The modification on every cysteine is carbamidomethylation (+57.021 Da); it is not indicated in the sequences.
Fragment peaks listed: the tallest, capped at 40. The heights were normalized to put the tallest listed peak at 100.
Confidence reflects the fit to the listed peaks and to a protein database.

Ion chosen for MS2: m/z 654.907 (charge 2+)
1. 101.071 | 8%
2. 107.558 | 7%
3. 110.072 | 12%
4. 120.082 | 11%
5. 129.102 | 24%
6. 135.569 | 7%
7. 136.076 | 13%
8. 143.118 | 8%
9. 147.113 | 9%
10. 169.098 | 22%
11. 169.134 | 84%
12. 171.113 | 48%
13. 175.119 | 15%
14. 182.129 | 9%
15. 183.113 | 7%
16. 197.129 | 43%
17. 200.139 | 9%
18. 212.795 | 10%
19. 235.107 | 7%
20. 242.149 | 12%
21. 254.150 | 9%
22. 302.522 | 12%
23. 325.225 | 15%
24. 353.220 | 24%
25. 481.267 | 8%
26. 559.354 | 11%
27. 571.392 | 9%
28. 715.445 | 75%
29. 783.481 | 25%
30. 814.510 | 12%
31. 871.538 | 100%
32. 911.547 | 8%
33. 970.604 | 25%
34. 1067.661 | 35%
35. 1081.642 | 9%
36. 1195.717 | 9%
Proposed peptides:
1. IGAPVGVGVLVTAR - almost certain, 99%
PTMs: none
Formula: C59H105N17O16
Calculated mass: 1307.7925 Da
Intensity explained: 71%
Backbone bonds with an ion: 9 of 13
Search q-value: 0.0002
Order taken from the database: G8-V9, L10-A13
Peak labels:
175.12,y1
559.35,y5
715.45,y7
814.51,y8
871.54,y9
970.60,y10
1067.66,y11
1195.72,y13
171.11,b2
242.15,b3
143.12,a2
169.10,int AP
169.13,int PV-CO
197.13,int PV
254.15,int PVG
353.22,int PVGV

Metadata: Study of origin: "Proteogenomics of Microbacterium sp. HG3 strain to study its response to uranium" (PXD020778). Taxon: Microbacterium sp. The sample: strain: HG3. Digested with trypsin. MS/MS acquired on Q Exactive HF.